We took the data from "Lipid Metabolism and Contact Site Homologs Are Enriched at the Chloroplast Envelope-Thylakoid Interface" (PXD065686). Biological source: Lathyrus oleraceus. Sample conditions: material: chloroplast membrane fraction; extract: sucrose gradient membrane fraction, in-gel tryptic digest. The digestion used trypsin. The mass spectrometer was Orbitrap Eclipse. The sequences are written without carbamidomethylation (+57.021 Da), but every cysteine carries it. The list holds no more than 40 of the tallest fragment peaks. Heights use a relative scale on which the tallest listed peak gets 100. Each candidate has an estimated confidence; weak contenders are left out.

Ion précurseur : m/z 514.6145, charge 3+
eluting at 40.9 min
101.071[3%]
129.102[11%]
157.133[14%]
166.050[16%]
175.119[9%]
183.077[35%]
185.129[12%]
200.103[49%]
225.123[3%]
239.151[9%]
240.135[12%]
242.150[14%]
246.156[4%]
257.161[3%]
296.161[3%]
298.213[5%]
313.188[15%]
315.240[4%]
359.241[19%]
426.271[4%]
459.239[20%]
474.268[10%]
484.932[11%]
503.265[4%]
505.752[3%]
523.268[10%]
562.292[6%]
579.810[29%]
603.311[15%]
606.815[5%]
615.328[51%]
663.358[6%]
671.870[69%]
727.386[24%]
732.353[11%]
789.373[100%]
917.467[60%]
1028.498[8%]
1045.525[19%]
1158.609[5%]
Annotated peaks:
175.119	y1
246.156	y2
359.241	y3
474.268	y4
603.311	y5
732.353	y6
789.373	y7
917.467	y8
459.239	y8++
1045.525	y9
523.268	y9++
1158.609	y10
579.810	y10++
615.328	y11++
671.870	y12++
200.103	b2
313.188	b3
1028.498	y9-NH3
606.815	y11-NH3++
663.358	y12-NH3++
727.386	y13-NH3++
183.077	b2-NH3
296.161	b3-NH3
157.133	int. LA-CO
185.129	int. LA
242.150	int. QL
257.161	int. QK
298.213	int. LAL
426.271	int. QLAL
101.071	immonium Q
Top candidate: AQLALQKGEEDLAR, 0.99
Modifications: none
Elemental formula: C65H112N20O23
Monoisotopic mass: 1540.8209 Da
Error: +0.5 ppm
Intensity explained: 89%
Protein's organism: Pisum sativum
Precursor neutral mass: 1540.822 Da
Order not shown by the fragments: A1-Q2